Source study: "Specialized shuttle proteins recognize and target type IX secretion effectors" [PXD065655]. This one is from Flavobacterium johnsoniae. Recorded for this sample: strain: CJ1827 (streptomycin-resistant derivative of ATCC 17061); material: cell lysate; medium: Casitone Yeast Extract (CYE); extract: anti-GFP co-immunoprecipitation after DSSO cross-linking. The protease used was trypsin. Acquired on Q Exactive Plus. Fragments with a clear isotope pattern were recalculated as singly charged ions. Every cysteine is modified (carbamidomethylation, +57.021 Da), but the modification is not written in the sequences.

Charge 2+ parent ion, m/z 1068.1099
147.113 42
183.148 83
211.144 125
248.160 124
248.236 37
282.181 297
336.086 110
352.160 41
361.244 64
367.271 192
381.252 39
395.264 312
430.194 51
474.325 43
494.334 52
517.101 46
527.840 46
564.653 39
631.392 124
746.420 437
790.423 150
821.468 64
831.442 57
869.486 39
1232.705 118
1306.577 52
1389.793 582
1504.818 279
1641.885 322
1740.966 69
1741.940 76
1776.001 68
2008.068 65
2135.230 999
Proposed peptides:
#1 PLAIVHDPLYIISNDLLTK (prob. 99%)
Modifications: none | Chemical formula: C100H163N23O28 | Mass error: +0.7 ppm | Share of listed intensity explained: 68% | Backbone bonds with an ion: 12 of 18 | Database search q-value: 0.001 | Order taken from the database: P1-L2, P8-I11, S13-D15
Annotation: [(147.113, "y1"), (183.148, "a2"), (211.144, "b2"), (248.160, "y2"), (282.181, "b3"), (352.160, "internal-VHD"), (361.244, "y3"), (367.271, "a4"), (395.264, "b4"), (430.194, "internal-ISND"), (474.325, "y4"), (494.334, "b5"), (631.392, "b6"), (746.420, "b7"), (790.423, "y7"), (831.442, "b15^2"), (1232.705, "b11"), (1389.793, "y12"), (1504.818, "y13"), (1641.885, "y14"), (1740.966, "y15")]